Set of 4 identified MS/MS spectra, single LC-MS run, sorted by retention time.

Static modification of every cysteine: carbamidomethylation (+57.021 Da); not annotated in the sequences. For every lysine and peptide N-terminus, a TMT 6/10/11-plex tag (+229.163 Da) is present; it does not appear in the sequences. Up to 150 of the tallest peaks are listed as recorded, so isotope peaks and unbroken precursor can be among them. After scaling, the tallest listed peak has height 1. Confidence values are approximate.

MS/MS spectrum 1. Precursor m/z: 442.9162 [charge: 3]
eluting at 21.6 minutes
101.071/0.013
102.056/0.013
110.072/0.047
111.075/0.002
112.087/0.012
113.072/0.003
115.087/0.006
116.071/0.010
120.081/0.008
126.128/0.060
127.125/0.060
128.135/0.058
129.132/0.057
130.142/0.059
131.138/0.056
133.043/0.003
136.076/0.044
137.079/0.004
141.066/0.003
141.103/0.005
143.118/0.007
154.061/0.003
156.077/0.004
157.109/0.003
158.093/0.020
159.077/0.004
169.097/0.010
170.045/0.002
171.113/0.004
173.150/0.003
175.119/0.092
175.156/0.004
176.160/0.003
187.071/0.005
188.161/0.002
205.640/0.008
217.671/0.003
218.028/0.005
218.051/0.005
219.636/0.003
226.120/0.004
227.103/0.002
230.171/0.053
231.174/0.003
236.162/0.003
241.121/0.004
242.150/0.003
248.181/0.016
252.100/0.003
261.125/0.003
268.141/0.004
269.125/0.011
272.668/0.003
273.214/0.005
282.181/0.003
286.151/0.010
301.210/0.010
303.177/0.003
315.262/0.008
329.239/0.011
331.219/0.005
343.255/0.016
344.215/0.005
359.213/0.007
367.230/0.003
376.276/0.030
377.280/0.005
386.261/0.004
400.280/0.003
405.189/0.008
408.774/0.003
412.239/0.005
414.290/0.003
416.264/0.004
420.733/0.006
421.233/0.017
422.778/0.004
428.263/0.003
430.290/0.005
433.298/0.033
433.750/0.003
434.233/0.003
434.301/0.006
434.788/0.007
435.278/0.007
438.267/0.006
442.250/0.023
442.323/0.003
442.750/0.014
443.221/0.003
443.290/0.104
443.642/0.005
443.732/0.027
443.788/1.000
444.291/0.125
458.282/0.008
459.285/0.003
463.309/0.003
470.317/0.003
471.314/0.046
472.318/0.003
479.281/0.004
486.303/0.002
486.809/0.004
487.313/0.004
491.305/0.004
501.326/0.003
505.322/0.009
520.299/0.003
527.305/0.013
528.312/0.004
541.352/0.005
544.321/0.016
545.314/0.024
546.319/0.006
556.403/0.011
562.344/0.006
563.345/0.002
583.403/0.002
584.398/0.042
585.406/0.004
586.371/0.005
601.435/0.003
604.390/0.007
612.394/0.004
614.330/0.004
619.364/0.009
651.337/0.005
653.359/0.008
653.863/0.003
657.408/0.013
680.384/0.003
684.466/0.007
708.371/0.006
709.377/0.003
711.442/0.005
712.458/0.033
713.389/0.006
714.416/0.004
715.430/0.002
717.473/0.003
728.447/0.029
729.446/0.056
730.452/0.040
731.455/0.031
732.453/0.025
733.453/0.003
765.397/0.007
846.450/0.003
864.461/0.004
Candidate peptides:
- EVSYGEGK 99%
Monoisotopic mass: 1325.7233 Da
Backbone bonds with an ion: 7 of 7
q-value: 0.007
Interpreted peaks:
102.056,E immonium
126.128,reporter
127.125,reporter
128.135,reporter
129.132,reporter
130.142,reporter
131.138,reporter
136.076,Y immonium
137.079,Y immonium iso1
230.171,tag ion
231.174,tag ion iso1
272.668,y3-H2O²⁺
331.219,a1
359.213,b1
376.276,y1
377.280,y1 iso1
430.290,a2
433.298,y2
434.301,y2 iso1
458.282,b2
459.285,b2 iso1
527.305,b3-H2O
528.312,b3-H2O iso1
545.314,b3
546.319,b3 iso1
562.344,y3
563.345,y3 iso1
619.364,y4
680.384,a4
708.371,b4
709.377,b4 iso1
765.397,b5

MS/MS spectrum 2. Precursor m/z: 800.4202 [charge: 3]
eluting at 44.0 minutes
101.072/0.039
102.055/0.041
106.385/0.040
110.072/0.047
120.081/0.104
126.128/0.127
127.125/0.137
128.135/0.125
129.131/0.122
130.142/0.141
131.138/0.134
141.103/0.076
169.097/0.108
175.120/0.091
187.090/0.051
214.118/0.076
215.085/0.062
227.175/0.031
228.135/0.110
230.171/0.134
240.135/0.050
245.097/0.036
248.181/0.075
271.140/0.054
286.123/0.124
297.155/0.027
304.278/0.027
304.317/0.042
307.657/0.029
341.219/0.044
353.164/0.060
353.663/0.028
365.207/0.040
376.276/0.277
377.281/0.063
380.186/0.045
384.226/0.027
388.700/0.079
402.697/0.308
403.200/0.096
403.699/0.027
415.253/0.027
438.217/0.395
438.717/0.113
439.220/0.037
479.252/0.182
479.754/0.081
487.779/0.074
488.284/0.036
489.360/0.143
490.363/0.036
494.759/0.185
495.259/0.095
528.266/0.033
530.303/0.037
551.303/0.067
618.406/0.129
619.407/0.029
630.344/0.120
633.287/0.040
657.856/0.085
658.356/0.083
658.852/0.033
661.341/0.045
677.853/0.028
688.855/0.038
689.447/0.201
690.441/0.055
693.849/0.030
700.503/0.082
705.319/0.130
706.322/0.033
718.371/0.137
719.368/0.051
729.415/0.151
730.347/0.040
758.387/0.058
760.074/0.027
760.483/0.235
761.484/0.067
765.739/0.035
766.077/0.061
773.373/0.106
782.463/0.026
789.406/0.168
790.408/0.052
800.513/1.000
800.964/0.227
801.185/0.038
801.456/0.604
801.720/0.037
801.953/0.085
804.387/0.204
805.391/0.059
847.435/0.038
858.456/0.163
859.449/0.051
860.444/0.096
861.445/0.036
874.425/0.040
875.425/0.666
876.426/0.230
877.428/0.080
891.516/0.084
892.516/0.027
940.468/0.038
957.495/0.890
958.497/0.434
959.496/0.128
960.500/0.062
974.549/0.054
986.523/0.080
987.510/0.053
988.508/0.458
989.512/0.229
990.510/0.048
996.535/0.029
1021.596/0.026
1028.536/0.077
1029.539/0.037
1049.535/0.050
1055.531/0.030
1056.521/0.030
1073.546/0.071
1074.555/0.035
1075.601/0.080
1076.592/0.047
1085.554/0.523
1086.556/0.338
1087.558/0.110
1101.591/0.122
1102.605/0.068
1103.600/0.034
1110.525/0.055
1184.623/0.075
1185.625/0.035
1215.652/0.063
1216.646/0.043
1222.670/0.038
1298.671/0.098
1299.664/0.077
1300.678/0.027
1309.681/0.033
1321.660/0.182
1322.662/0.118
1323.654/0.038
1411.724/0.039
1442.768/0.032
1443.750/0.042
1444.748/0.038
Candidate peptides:
- SNCNVAIINVGAPAAGMNAAVR 99%
Monoisotopic mass: 2398.2412 Da
Backbone bonds with an ion: 15 of 21
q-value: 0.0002
Interpreted peaks:
126.128,reporter
127.125,reporter
128.135,reporter
129.131,reporter
130.142,reporter
131.138,reporter
141.103,internal AP-CO
169.097,internal AP
175.120,y1
214.118,internal NV
227.175,internal II
228.135,internal IN
230.171,tag ion
240.135,internal APA
271.140,internal NVG
297.155,internal GAPA
341.219,internal IIN
384.226,internal INVG
479.252,y10²⁺
479.754,y10²⁺ iso1
530.303,y5
661.341,y6
705.319,b4
706.322,b4 iso1
718.371,y7
719.368,y7 iso1
789.406,y8
790.408,y8 iso1
804.387,b5
805.391,b5 iso1
847.435,a6
860.444,y9
861.445,y9 iso1
875.425,b6
876.426,b6 iso1
877.428,b6 iso2
940.468,y10-NH3
957.495,y10
958.497,y10 iso1
959.496,y10 iso2
960.500,y10 iso3
988.508,b7
989.512,b7 iso1
990.510,b7 iso2
1028.536,y11
1029.539,y11 iso1
1085.554,y12
1086.556,y12 iso1
1087.558,y12 iso2
1101.591,b8
1184.623,y13
1185.625,y13 iso1
1215.652,b9
1216.646,b9 iso1
1298.671,y14
1299.664,y14 iso1
1300.678,y14 iso2
1442.768,b12

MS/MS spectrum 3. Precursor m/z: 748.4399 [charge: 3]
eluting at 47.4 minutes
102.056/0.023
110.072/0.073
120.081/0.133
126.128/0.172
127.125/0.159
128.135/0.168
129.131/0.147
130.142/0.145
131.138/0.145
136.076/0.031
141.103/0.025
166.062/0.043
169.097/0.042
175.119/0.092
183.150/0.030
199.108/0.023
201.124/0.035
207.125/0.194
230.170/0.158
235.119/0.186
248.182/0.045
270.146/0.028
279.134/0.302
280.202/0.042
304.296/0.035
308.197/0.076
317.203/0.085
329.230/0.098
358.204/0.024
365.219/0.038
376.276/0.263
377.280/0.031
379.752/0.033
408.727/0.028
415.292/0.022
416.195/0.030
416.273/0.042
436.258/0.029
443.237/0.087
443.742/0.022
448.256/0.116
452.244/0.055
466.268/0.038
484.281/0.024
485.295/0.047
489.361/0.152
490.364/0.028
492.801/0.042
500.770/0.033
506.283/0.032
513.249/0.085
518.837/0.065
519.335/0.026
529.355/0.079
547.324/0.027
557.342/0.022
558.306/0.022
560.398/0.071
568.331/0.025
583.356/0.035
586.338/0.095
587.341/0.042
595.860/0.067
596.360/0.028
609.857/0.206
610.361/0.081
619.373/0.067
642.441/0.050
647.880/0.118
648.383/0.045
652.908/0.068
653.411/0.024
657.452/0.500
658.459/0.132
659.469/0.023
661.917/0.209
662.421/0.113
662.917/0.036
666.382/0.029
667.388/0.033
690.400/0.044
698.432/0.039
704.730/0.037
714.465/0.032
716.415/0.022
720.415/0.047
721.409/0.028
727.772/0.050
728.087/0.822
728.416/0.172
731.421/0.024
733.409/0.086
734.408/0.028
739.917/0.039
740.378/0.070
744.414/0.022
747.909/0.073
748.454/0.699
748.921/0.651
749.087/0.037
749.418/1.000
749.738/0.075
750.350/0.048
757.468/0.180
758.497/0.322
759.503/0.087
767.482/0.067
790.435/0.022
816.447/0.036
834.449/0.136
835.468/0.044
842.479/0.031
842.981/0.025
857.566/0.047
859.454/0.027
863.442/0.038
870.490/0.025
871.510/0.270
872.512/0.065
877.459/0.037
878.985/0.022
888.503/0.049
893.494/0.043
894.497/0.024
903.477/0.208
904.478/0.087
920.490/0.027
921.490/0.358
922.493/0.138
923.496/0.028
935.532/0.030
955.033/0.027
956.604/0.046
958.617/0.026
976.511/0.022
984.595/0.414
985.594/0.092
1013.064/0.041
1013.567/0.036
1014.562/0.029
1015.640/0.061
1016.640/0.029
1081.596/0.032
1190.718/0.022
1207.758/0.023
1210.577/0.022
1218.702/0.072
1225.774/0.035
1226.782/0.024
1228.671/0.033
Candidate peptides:
- SPATFTSPPIGTVTPALK 99%
Monoisotopic mass: 2242.2979 Da
Backbone bonds with an ion: 15 of 17
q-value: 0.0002
Interpreted peaks:
120.081,F immonium
126.128,reporter
127.125,reporter
128.135,reporter
129.131,reporter
130.142,reporter
131.138,reporter
230.170,tag ion
270.146,internal PAT
308.197,internal PPI
317.203,b1
329.230,y4²⁺
365.219,internal PPIG
376.276,y1
377.280,y1 iso1
379.752,y5²⁺
466.268,internal PPIGT
485.295,b3
489.361,y2
490.364,y2 iso1
560.398,y3
568.331,b4-H2O
586.338,b4
587.341,b4 iso1
652.908,y11-H2O²⁺
653.411,y11-H2O²⁺ iso1
657.452,y4
658.459,y4 iso1
661.917,y11²⁺
662.421,y11²⁺ iso1
662.917,y11²⁺ iso2
733.409,b5
734.408,b5 iso1
758.497,y5
759.503,y5 iso1
816.447,b6-H2O
834.449,b6
857.566,y6
871.510,y15-NH3²⁺
893.494,a7
894.497,a7 iso1
903.477,b7-H2O
904.478,b7-H2O iso1
921.490,b7
922.493,b7 iso1
923.496,b7 iso2
958.617,y7
1015.640,y8
1016.640,y8 iso1
1207.758,y10-H2O
1225.774,y10
1226.782,y10 iso1
1228.671,b10

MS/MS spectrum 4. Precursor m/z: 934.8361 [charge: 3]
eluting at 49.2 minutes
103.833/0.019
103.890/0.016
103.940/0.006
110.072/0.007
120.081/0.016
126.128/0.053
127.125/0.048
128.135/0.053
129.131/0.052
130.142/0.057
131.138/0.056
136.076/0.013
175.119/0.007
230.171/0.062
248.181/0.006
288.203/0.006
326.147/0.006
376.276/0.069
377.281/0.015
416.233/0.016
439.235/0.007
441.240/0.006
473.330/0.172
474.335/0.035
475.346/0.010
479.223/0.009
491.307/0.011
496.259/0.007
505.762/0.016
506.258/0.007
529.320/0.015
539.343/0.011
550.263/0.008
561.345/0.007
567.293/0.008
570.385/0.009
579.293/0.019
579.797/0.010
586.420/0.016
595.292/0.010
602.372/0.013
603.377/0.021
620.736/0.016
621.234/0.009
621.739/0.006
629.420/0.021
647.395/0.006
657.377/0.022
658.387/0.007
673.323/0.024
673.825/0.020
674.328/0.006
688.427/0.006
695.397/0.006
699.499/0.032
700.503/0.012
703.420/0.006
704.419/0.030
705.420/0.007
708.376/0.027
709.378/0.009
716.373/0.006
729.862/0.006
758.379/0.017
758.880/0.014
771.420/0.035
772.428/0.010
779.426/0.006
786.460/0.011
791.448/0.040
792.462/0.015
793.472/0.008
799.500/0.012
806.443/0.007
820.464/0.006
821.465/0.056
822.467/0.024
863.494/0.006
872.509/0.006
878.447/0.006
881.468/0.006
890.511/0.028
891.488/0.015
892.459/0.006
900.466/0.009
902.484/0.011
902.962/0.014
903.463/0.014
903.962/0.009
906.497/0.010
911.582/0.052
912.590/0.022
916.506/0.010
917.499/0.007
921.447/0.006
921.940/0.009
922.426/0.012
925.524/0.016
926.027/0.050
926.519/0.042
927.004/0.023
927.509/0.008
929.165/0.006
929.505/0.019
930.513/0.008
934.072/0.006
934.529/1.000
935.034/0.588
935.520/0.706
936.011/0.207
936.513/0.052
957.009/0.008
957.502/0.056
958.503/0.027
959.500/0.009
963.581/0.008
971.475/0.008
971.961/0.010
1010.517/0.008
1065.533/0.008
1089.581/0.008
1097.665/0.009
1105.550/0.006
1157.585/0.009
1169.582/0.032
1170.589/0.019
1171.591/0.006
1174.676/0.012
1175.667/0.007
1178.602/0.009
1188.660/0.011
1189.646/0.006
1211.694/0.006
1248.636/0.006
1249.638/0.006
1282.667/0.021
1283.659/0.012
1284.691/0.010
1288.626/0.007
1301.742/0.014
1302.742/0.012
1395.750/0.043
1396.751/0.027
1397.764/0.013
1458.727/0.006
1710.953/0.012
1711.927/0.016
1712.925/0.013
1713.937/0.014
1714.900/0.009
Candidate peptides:
- GHSLAGEEFMGLGLGNLVSGGVDK 99%
Monoisotopic mass: 2801.4788 Da
Backbone bonds with an ion: 16 of 23
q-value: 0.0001
Interpreted peaks:
110.072,H immonium
120.081,F immonium
126.128,reporter
127.125,reporter
128.135,reporter
129.131,reporter
130.142,reporter
131.138,reporter
230.171,tag ion
376.276,y1
377.281,y1 iso1
441.240,b7²⁺
491.307,y2
505.762,b8²⁺
579.293,b9²⁺
579.797,b9²⁺ iso1
647.395,y4
673.323,b11²⁺
673.825,b11²⁺ iso1
674.328,b11²⁺ iso2
695.397,b5
704.419,y5
705.420,y5 iso1
729.862,b12²⁺
758.379,b13²⁺
758.880,b13²⁺ iso1
791.448,y6
872.509,y7-H2O
881.468,b7
890.511,y7
900.466,b16²⁺
929.165,prec-NH3³⁺
929.505,prec-NH3³⁺ iso1
957.009,b17²⁺
1010.517,b8
1157.585,b9
1174.676,y10
1288.626,b10
1458.727,b12
Probable second peptide in the scan: GELQNWPDLLPK, 2+, precursor 934.54. Ions: b2 416.233, y2 473.330, b3 529.320, b4 657.377, y4 699.499, b5 771.420, y6 911.582, b6 957.502, y7 1097.665, b8 1169.582, b9 1282.667, b10 1395.750

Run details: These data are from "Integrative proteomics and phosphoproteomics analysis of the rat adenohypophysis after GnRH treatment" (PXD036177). Derived from Rattus norvegicus. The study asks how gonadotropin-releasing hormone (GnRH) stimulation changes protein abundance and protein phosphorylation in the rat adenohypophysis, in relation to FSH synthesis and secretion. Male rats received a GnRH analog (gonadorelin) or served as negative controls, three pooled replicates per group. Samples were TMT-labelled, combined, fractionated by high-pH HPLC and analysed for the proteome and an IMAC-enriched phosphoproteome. Conditions of this sample: material: adenohypophysis; multiplexed conditions: negative control and GnRH (gonadorelin) treated. Digestion of the proteins employed trypsin. Instrument: Q Exactive HF, HCD.